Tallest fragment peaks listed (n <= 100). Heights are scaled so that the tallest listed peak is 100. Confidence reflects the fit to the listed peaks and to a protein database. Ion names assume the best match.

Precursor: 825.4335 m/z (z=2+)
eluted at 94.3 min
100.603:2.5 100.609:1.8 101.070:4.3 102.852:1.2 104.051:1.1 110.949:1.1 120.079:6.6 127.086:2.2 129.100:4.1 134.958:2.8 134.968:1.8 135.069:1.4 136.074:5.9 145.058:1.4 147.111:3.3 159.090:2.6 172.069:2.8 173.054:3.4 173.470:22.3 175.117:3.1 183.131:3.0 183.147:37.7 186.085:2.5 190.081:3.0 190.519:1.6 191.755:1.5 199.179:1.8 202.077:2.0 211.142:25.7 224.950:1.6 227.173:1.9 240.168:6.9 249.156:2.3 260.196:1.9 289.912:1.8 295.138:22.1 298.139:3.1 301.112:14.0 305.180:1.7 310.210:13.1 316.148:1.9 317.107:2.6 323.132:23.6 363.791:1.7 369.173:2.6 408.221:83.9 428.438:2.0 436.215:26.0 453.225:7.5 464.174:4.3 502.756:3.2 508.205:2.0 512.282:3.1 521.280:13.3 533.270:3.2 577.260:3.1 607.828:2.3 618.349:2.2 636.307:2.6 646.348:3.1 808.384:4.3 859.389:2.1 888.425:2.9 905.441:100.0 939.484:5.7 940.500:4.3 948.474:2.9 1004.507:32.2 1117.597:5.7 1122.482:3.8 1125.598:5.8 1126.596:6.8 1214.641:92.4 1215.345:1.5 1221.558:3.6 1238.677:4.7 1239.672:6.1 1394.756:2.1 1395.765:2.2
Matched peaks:
- immonium Q, 101.070
- immonium F, 120.079
- y1, 175.117
- PI-CO internal, 183.147
- PI internal, 211.142
- a4, 295.138
- PIV internal, 310.210
- b4, 323.132
- a5, 408.221
- b5, 436.215
- y8++, 453.225
- y9++, 502.756
- y4, 521.280
- b6, 533.270
- y11++, 607.828
- y5, 636.307
- b7, 646.348
- y7, 808.384
- y8-NH3, 888.425
- y8, 905.441
- y9, 1004.507
- y10, 1117.597
- y11, 1214.641
Likeliest peptide: (pyro)-QGGPIPIVPTADFQAR (0.99)
PTMs: cyclisation to pyroglutamate on the N-terminus; Calculated mass: 1648.8573 Da; Error: -2.9 ppm; Matched intensity: 73%; Bond coverage: 9 of 15; Measured neutral mass: 1648.852 Da

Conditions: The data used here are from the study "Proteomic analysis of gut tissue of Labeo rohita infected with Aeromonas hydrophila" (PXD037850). The sample originates from Labeo rohita. Experimental condition: material: intestine tissue; treatment: vehicle (PBS injection); time: 48 hours post infection. Proteins were proteolysed with trypsin. Spectra were recorded on Orbitrap Fusion using HCD fragmentation.